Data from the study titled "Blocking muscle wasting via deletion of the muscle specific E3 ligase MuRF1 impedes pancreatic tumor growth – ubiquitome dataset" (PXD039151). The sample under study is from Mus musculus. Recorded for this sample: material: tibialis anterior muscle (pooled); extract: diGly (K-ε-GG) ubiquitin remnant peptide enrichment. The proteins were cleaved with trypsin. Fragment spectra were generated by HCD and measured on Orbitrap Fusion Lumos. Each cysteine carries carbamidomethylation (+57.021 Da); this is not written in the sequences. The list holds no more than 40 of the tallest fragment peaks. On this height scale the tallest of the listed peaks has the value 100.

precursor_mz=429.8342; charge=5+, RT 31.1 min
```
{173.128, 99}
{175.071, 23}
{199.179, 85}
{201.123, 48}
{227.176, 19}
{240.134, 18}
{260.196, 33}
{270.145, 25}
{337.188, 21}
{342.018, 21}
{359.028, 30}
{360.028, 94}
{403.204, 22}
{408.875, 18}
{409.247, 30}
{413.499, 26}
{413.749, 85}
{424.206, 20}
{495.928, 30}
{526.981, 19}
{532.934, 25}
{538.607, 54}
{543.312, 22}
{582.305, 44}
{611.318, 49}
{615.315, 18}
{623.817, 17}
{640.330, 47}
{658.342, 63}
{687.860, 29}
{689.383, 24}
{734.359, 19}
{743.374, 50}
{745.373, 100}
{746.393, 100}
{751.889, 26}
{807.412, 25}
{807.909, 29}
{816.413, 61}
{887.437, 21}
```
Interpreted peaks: 173.128 internal IS-CO, 175.071 internal SS, 199.179 a2, 201.123 internal IS, 227.176 b2, 260.196 y2, 582.305 y15^3, 611.318 y16^3, 623.817 y11^2, 640.330 y17^3, 687.860 y12^2, 689.383 y6, 743.374 y13-NH3^2, 746.393 y7, 751.889 y13^2, 807.412 y14-H2O^2, 807.909 y14-NH3^2, 816.413 y14^2
ID: IISSIEQKEENKGGEDKLK (0.99)
Calculated mass: 2144.1325 Da
Mass error: +1.0 ppm
Backbone bonds with an ion: 10 of 18
Taxon: Mus musculus
Measured neutral mass: 2144.135 Da